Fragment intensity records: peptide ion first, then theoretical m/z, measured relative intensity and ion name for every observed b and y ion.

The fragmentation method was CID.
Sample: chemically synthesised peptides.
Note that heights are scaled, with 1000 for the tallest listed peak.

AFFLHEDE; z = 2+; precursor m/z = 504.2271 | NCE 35
148.060 | 25 (y1)
219.113 | 299 (b2)
263.087 | 38 (y2)
265.098 | 7 (y4 2+)
366.181 | 106 (b3)
373.187 | 88 (b6 2+)
392.130 | 26 (y3)
395.174 | 166 (y6 2+)
430.701 | 191 (b7 2+)
468.709 | 133 (y7 2+)
479.265 | 32 (b4)
529.189 | 116 (y4)
616.324 | 47 (b5)
642.273 | 239 (y5)
745.367 | 38 (b6)
789.341 | 1000 (y6)
860.394 | 201 (b7)
936.410 | 17 (y7)

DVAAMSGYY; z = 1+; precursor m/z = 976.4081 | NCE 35
286.140 | 6 (b3)
345.145 | 9 (y2)
357.177 | 18 (b4)
402.166 | 2 (y3)
488.217 | 68 (b5)
489.198 | 18 (y4)
575.249 | 98 (b6)
620.238 | 63 (y5)
632.271 | 133 (b7)
691.276 | 74 (y6)
762.313 | 57 (y7)
795.334 | 1000 (b8)
861.381 | 1 (y8)

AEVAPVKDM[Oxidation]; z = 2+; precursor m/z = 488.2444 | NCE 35
166.053 | 26 (y1)
201.087 | 201 (b2)
281.080 | 11 (y2)
300.155 | 310 (b3)
303.152 | 122 (y5 2+)
338.670 | 3 (y6 2+)
348.208 | 3 (b7 2+)
371.193 | 534 (b4)
388.205 | 106 (y7 2+)
405.721 | 39 (b8 2+)
409.175 | 33 (y3)
452.726 | 23 (y8 2+)
468.245 | 7 (b5)
508.244 | 13 (y4)
567.314 | 22 (b6)
605.296 | 1000 (y5)
676.333 | 351 (y6)
695.409 | 15 (b7)
775.402 | 226 (y7)
810.436 | 52 (b8)

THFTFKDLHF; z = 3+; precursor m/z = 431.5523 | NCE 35
120.061 | 2 (b2 2+)
152.076 | 1 (y2 2+)
166.086 | 555 (y1)
239.114 | 552 (b2)
244.119 | 5 (b4 2+)
266.132 | 31 (y4 2+)
303.145 | 151 (y2)
317.653 | 12 (b5 2+)
330.179 | 97 (y5 2+)
381.700 | 35 (b6 2+)
386.182 | 197 (b3)
403.713 | 123 (y6 2+)
416.229 | 405 (y3)
439.214 | 234 (b7 2+)
454.237 | 179 (y7 2+)
487.230 | 143 (b4)
495.756 | 156 (b8 2+)
527.771 | 893 (y8 2+)
531.256 | 425 (y4)
564.285 | 1000 (b9 2+)
596.301 | 310 (y9 2+)
634.298 | 158 (b5)
659.351 | 116 (y5)
762.393 | 19 (b6)
806.420 | 53 (y6)
877.420 | 15 (b7)
907.467 | 31 (y7)
990.504 | 8 (b8)
1054.536 | 2 (y8)

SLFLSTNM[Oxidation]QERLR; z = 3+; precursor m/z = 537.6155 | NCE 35
175.119 | 5 (y1)
201.123 | 77 (b2)
287.177 | 1 (y4 2+)
288.203 | 2 (y2)
348.192 | 67 (b3)
351.206 | 2 (y5 2+)
424.724 | 4 (y6 2+)
444.304 | 9 (y3)
461.276 | 40 (b4)
481.745 | 15 (y7 2+)
532.269 | 22 (y8 2+)
548.308 | 7 (b5)
573.347 | 2 (y4)
575.785 | 167 (y9 2+)
632.327 | 256 (y10 2+)
649.356 | 8 (b6)
662.322 | 1 (b11 2+)
701.405 | 1 (y5)
705.862 | 1000 (y11 2+)
718.864 | 2 (b12 2+)
763.398 | 5 (b7)
848.441 | 2 (y6)
910.434 | 1 (b8)
962.484 | 1 (y7)
1167.535 | 1 (b10)

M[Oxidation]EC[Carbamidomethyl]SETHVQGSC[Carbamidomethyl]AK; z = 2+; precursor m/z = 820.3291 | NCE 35
378.181 | 63 (y3)
437.116 | 42 (b3)
446.152 | 33 (b7 2+)
522.234 | 963 (y5)
650.293 | 543 (y6)
653.191 | 131 (b5)
682.290 | 542 (y12 2+)
711.758 | 64 (b12 2+)
747.276 | 330 (b13 2+)
749.361 | 1000 (y7)
886.420 | 524 (y8)
891.297 | 596 (b7)
987.468 | 772 (y9)
990.366 | 619 (b8)
1118.424 | 592 (b9)
1175.446 | 95 (b10)
1262.478 | 39 (b11)
1363.573 | 184 (y12)
1422.508 | 46 (b12)
1492.615 | 44 (y13)
1493.545 | 90 (b13)

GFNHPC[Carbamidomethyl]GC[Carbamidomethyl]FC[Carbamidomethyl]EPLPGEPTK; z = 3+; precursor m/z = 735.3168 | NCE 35
237.632 | 1 (y4 2+)
248.160 | 4 (y2)
266.142 | 2 (y5 2+)
277.130 | 1 (b5 2+)
314.669 | 53 (y6 2+)
319.140 | 7 (b3)
345.213 | 114 (y3)
357.145 | 2 (b6 2+)
371.211 | 12 (y7 2+)
385.656 | 6 (b7 2+)
419.737 | 227 (y8 2+)
456.199 | 23 (b4)
465.671 | 13 (b8 2+)
474.256 | 12 (y4)
484.258 | 35 (y9 2+)
531.277 | 59 (y5)
539.205 | 66 (b9 2+)
553.252 | 11 (b5)
564.274 | 91 (y10 2+)
619.220 | 188 (b10 2+)
628.330 | 736 (y6)
637.808 | 34 (y11 2+)
683.742 | 988 (b11 2+)
713.282 | 43 (b6)
717.823 | 124 (y12 2+)
741.414 | 23 (y7)
746.334 | 11 (y13 2+)
770.304 | 15 (b7)
788.810 | 732 (b13 2+)
826.349 | 8 (y14 2+)
838.467 | 1000 (y8)
865.847 | 38 (b15 2+)
874.876 | 31 (y15 2+)
930.335 | 430 (b8)
930.369 | 430 (b16 2+)
943.405 | 7 (y16 2+)
967.509 | 178 (y9)
978.895 | 6 (b17 2+)
1000.427 | 19 (y17 2+)
1029.419 | 32 (b18 2+)
1077.403 | 84 (b9)
1127.540 | 35 (y10)
1237.434 | 32 (b10)
1274.609 | 6 (y11)
1366.476 | 155 (b11)
1434.639 | 5 (y12)
1576.613 | 15 (b13)

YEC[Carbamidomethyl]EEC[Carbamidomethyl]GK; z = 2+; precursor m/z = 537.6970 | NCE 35
204.134 | 31 (y2)
247.107 | 13 (y4 2+)
293.113 | 308 (b2)
364.165 | 74 (y3)
391.644 | 107 (y6 2+)
453.144 | 94 (b3)
456.165 | 47 (y7 2+)
493.208 | 105 (y4)
582.186 | 27 (b4)
622.250 | 141 (y5)
711.229 | 20 (b5)
782.281 | 1000 (y6)
871.260 | 34 (b6)
911.323 | 58 (y7)
928.281 | 21 (b7)

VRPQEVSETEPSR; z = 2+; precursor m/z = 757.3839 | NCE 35
256.177 | 122 (b2)
262.151 | 7 (y2)
353.230 | 3 (b3)
355.203 | 54 (b6 2+)
359.204 | 535 (y3)
398.719 | 1 (b7 2+)
403.188 | 1 (y7 2+)
463.241 | 3 (b8 2+)
481.288 | 23 (b4)
488.246 | 35 (y4)
513.764 | 6 (b9 2+)
517.243 | 1 (y9 2+)
578.286 | 4 (b10 2+)
581.273 | 3 (y10 2+)
589.294 | 421 (y5)
610.331 | 141 (b5)
629.799 | 252 (y11 2+)
670.328 | 12 (b12 2+)
707.850 | 55 (y12 2+)
709.399 | 68 (b6)
718.337 | 43 (y6)
796.431 | 33 (b7)
805.369 | 188 (y7)
904.437 | 267 (y8)
925.474 | 409 (b8)
1026.521 | 60 (b9)
1033.480 | 153 (y9)
1155.564 | 1000 (b10)
1161.538 | 21 (y10)
1252.617 | 8 (b11)
1258.591 | 887 (y11)
1339.649 | 53 (b12)

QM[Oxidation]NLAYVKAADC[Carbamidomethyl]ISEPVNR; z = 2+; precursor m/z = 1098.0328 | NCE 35
388.230 | 2 (y3)
390.144 | 4 (b3)
485.283 | 312 (y4)
503.228 | 6 (b4)
545.253 | 7 (y9 2+)
574.265 | 26 (b5)
611.300 | 6 (b11 2+)
614.326 | 33 (y5)
616.290 | 15 (y11 2+)
680.338 | 17 (y12 2+)
691.316 | 11 (b12 2+)
701.358 | 95 (y6)
737.329 | 9 (b6)
791.374 | 13 (b14 2+)
811.404 | 35 (y14 2+)
814.442 | 33 (y7)
836.397 | 30 (b7)
903.464 | 51 (y16 2+)
904.421 | 46 (b16 2+)
953.956 | 21 (b17 2+)
960.486 | 39 (y17 2+)
964.492 | 26 (b8)
974.472 | 1000 (y8)
1034.004 | 98 (y18 2+)
1035.529 | 57 (b9)
1089.499 | 833 (y9)
1106.566 | 5 (b10)
1160.536 | 190 (y10)
1221.593 | 183 (b11)
1231.574 | 287 (y11)
1359.669 | 263 (y12)
1458.737 | 143 (y13)
1494.708 | 15 (b13)
1581.740 | 4 (b14)
1621.800 | 128 (y14)
1692.837 | 84 (y15)
1710.783 | 70 (b15)
1805.921 | 5 (y16)

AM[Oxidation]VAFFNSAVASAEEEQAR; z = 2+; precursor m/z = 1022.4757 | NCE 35
318.148 | 5 (b3)
374.215 | 12 (y3)
389.185 | 39 (b4)
503.257 | 56 (y4)
536.254 | 35 (b5)
545.262 | 22 (y10 2+)
624.297 | 67 (y12 2+)
632.300 | 62 (y5)
681.318 | 17 (y13 2+)
683.322 | 54 (b6)
754.852 | 16 (y14 2+)
761.342 | 89 (y6)
797.365 | 39 (b7)
832.380 | 137 (y7)
884.397 | 75 (b8)
913.439 | 45 (y17 2+)
919.412 | 274 (y8)
955.434 | 79 (b9)
990.449 | 1000 (y9)
1054.503 | 93 (b10)
1089.517 | 124 (y10)
1125.540 | 61 (b11)
1160.554 | 120 (y11)
1212.572 | 45 (b12)
1247.586 | 89 (y12)
1283.609 | 27 (b13)
1361.629 | 94 (y13)
1412.651 | 29 (b14)
1508.698 | 74 (y14)
1541.694 | 17 (b15)
1655.766 | 38 (y15)
1670.737 | 42 (b16)
1726.803 | 35 (y16)
1798.795 | 14 (b17)
1825.871 | 8 (y17)
1869.832 | 27 (b18)

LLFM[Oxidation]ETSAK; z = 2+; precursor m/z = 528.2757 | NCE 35
218.150 | 12 (y2)
227.175 | 200 (b2)
268.140 | 1 (y5 2+)
305.182 | 55 (y3)
341.657 | 2 (y6 2+)
374.244 | 40 (b3)
406.230 | 64 (y4)
415.192 | 572 (y7 2+)
471.734 | 96 (y8 2+)
521.279 | 23 (b4)
535.272 | 29 (y5)
650.322 | 26 (b5)
682.308 | 156 (y6)
751.370 | 31 (b6)
829.376 | 1000 (y7)
838.401 | 8 (b7)
909.439 | 22 (b8)
942.460 | 56 (y8)

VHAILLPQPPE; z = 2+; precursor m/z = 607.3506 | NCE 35
237.135 | 6 (b2)
245.113 | 118 (y2)
308.172 | 8 (b3)
324.216 | 4 (b6 2+)
342.166 | 799 (y3)
421.256 | 31 (b4)
436.771 | 10 (b8 2+)
470.225 | 11 (y4)
485.298 | 43 (b9 2+)
533.824 | 18 (b10 2+)
534.340 | 214 (b5)
557.816 | 2 (y10 2+)
567.277 | 338 (y5)
647.424 | 457 (b6)
680.361 | 208 (y6)
744.477 | 17 (b7)
793.445 | 34 (y7)
872.535 | 1000 (b8)
906.529 | 3 (y8)
969.588 | 43 (b9)
977.567 | 6 (y9)
1066.641 | 3 (b10)